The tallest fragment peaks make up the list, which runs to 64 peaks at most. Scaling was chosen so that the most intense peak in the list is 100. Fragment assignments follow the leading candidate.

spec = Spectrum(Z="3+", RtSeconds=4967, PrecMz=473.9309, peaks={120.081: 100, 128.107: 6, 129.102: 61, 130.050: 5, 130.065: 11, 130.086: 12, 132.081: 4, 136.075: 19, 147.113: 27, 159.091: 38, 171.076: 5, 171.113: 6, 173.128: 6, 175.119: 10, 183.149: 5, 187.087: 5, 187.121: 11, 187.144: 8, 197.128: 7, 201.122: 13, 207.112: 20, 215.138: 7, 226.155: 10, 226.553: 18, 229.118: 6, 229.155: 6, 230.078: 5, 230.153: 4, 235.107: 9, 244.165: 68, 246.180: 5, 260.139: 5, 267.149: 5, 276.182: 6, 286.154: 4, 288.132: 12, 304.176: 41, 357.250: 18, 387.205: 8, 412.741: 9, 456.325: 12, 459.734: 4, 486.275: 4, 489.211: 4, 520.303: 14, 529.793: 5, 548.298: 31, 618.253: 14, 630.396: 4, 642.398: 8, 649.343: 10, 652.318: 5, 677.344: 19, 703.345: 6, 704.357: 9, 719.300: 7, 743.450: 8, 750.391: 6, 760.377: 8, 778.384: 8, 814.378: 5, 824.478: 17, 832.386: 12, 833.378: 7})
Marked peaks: 147.113 = y1 | 244.165 = y2 | 357.250 = y3 | 642.398 = y5 | 743.450 = y6 | 304.176 = b2 | 201.122 = b3++ | 548.298 = b4 | 677.344 = b5 | 778.384 = b6 | 129.102 = y1-H2O | 130.086 = y1-NH3 | 226.155 = y2-H2O | 760.377 = b6-H2O | 276.182 = a2 | 520.303 = a4 | 649.343 = a5 | 750.391 = a6 | 260.139 = internal-TW-CO | 286.154 = internal-WV | 288.132 = internal-TW | 387.205 = internal-TWV | 120.081 = imm(F) | 159.091 = imm(W)
Call: RFPFETWVLPK 99%
Monoisotopic mass: 1418.7711 Da; Bonds covered: 8 of 10; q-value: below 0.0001; Protein: Galactose-1-phosphate uridylyltransferase (Ferpe_0462, H9UAQ8); Location: 227-237; Neutral mass: 1418.771 Da; Peptide ends: one end was not made by the enzyme

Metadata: Organism of origin: Fervidobacterium pennivorans DSM 9078. Conditions of this sample: strain: DSM 9078; genome: CP003260. Digestion enzyme: trypsin. The spectra were recorded on Orbitrap Exploris 480.